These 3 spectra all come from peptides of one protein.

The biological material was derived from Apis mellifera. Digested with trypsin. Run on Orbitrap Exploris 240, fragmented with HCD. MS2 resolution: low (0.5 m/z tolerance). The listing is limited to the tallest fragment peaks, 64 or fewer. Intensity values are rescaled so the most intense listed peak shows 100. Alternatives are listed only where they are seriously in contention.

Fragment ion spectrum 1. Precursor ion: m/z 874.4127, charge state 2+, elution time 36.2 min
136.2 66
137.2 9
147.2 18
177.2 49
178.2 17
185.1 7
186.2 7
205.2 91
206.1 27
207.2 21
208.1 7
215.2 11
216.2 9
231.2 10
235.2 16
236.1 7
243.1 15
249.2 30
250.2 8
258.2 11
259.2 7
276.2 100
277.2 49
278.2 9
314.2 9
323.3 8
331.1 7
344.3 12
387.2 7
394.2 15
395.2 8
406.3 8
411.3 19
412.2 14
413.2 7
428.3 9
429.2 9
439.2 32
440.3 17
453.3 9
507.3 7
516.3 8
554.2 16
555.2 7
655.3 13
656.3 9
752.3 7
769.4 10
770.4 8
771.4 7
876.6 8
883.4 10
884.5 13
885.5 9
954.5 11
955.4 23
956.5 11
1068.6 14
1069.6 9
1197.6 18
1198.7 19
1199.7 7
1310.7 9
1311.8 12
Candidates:
1. GFAYIELANNTDYEK (confidence 99%)
Matched peaks: [(147.2, "y1"), (554.2, "y4"), (655.3, "y5"), (769.4, "y6"), (883.4, "y7"), (954.5, "y8"), (205.2, "b2"), (752.3, "y6-NH3"), (177.2, "a2"), (411.3, "a4"), (258.2, "b3-H2O or y2-H2O"), (276.2, "y2 or b3"), (439.2, "y3 or b4"), (136.2, "imm(Y)"), (555.2, "y4 13C")]

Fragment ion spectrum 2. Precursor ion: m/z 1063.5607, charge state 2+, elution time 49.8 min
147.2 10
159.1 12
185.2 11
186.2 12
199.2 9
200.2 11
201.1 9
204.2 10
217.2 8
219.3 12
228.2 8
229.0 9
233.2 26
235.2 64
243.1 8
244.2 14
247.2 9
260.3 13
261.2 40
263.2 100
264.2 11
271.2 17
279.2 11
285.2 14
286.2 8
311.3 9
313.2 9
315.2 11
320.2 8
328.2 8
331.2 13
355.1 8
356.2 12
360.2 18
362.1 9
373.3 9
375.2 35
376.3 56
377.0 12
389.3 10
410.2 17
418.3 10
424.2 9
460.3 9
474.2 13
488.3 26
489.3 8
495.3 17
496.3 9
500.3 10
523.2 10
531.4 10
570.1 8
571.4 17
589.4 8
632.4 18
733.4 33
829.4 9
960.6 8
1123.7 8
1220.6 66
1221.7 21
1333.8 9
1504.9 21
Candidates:
1. YVLFVGNLPYNITNEELK (confidence 99%)
Matched peaks: [(147.2, "y1"), (260.3, "y2"), (389.3, "y3"), (632.4, "y5"), (733.4, "y6"), (960.6, "y8"), (1123.7, "y9"), (1220.6, "y10"), (1333.8, "y11"), (1504.9, "y13"), (263.2, "b2"), (376.3, "b3"), (523.2, "b4"), (829.4, "y7-NH3"), (235.2, "a2"), (495.3, "a4"), (1221.7, "y10 13C")]

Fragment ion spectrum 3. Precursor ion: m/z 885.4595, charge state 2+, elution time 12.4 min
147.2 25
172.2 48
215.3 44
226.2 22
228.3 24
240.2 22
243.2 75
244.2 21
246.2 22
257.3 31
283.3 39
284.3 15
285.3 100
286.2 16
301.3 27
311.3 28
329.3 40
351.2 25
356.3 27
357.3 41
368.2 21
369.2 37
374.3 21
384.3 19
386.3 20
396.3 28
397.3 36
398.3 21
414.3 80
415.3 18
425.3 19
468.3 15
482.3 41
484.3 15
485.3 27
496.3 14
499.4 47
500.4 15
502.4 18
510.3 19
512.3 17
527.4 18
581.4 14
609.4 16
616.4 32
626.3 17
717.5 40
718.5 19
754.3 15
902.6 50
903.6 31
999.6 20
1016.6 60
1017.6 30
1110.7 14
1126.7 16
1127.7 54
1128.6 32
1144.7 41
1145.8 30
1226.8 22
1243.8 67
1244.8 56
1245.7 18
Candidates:
1. LENGIVQNGQTNQQVK (confidence 99%)
Matched peaks: [(147.2, "y1"), (246.2, "y2"), (374.3, "y3"), (502.4, "y4"), (616.4, "y5"), (717.5, "y6"), (902.6, "y8"), (1016.6, "y9"), (1144.7, "y10"), (1243.8, "y11"), (243.2, "b2"), (357.3, "b3"), (414.3, "b4"), (527.4, "b5"), (626.3, "b6"), (228.3, "y2-H2O"), (356.3, "y3-H2O"), (484.3, "y4-H2O"), (485.3, "y4-NH3"), (999.6, "y9-NH3"), (396.3, "b4-H2O"), (397.3, "b4-NH3"), (510.3, "b5-NH3"), (609.4, "b6-NH3"), (215.3, "a2"), (329.3, "a3"), (386.3, "a4"), (499.4, "a5"), (1126.7, "y10-H2O or a11"), (415.3, "b4 13C"), (718.5, "y6 13C"), (903.6, "y8 13C"), (1017.6, "y9 13C"), (1145.8, "y10 13C"), (1244.8, "y11 13C")]

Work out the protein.
Glutamic acid-rich protein-like (LOC113218556, A0A7M7MK91).

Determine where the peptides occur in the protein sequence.
LENGIVQNGQTNQQVK (40-55), YVLFVGNLPYNITNEELK (360-377), GFAYIELANNTDYEK (402-416).

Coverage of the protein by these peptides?
They account for 49 of the protein's 483 residues (10%).